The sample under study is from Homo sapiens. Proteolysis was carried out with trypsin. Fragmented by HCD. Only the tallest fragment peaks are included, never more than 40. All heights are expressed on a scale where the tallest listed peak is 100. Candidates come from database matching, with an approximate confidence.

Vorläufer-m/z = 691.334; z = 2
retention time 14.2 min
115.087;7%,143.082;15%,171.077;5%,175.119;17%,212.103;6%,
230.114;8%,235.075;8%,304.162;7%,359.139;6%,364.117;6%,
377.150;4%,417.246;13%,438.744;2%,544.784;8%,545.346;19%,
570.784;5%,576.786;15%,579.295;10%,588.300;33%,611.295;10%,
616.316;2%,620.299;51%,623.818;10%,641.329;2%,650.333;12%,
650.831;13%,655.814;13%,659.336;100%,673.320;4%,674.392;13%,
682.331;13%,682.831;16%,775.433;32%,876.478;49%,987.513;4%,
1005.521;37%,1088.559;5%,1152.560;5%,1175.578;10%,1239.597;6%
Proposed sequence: AASM(+15.99)ETTEKLER (99%)
Formula: C55H96N16O23S; Explained intensity: 90%; Bond coverage: 11 of 11; Measured neutral mass: 1380.653 Da
Ions assigned:
115.087;7% (a2+),143.082;15% (b2+),171.077;5% (unassigned),175.119;17% (y1+),212.103;6% (b3-H2O+),
230.114;8% (b3+),235.075;8% (internal-SM(+15.99)),304.162;7% (y2+),359.139;6% (b4-H2O+),364.117;6% (internal-SM(+15.99)E),
377.150;4% (b4+),417.246;13% (y3+),438.744;2% (y7++),544.784;8% (y9-CH4SO++),545.346;19% (y4+),
570.784;5% (unassigned),576.786;15% (y9++),579.295;10% (unassigned),588.300;33% (y10-CH4SO++),611.295;10% (y10-H2O++),
616.316;2% (unassigned),620.299;51% (y10++),623.818;10% (y11-CH4SO++),641.329;2% (unassigned),650.333;12% (unassigned),
650.831;13% (unassigned),655.814;13% (y11++),659.336;100% (precursor-CH4SO++),673.320;4% (unassigned),674.392;13% (y5+),
682.331;13% (precursor-H2O++),682.831;16% (precursor-NH3++),775.433;32% (y6+),876.478;49% (y7+),987.513;4% (y8-H2O+),
1005.521;37% (y8+),1088.559;5% (y9-CH4SO+),1152.560;5% (y9+),1175.578;10% (unassigned),1239.597;6% (y10+)